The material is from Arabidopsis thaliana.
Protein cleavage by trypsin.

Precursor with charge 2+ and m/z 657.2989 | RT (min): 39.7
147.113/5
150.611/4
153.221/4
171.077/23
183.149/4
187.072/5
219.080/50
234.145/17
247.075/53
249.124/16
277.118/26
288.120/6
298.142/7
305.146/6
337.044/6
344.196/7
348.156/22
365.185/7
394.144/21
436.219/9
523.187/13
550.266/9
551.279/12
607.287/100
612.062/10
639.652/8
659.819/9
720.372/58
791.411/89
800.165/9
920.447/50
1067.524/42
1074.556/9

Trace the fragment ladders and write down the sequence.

Neutral precursor mass: 1312.583 Da, from m/z 657.2989 at charge 2+.

y series from the C-terminal end, starting value H2O + H+ (19.018):
y1 147.113: +128.095 = K
y2 234.145: +87.032 = S
y3 365.185: +131.040 = M
y4 436.219: +71.034 = A
y5 550.266: +114.047 = N
y6 607.287: +57.021 = G
y7 720.372: +113.085 = L/I
y8 791.411: +71.039 = A
y9 920.447: +129.036 = E
y10 1067.524: +147.077 = F
From the last y ion up to MH+: 246.07 = tentatively D + M, order unknown

b series, read from the N-terminus, beginning at a proton (1.007):
b2 247.075: +246.068 = tentatively D + M, order unknown
b3 394.144: +147.069 = F
b4 523.187: +129.043 = E

Combined: [gap 246.068]FEALGNAMSK. These steps give only the mass of each gap. Any L could be I.

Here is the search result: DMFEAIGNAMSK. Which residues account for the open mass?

246.068 = DM (calculated 246.067)
The whole peptide comes to 1312.579 Da, against 1312.583 measured.

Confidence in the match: almost certain
Assigned peaks: 147.113 = y1, 219.080 = a2, 234.145 = y2, 247.075 = b2, 249.124 = internal-FE-CO, 277.118 = internal-FE, 348.156 = y3-NH3, 365.185 = y3, 394.144 = b3, 436.219 = y4, 523.187 = b4, 550.266 = y5, 607.287 = y6, 720.372 = y7, 791.411 = y8, 920.447 = y9, 1067.524 = y10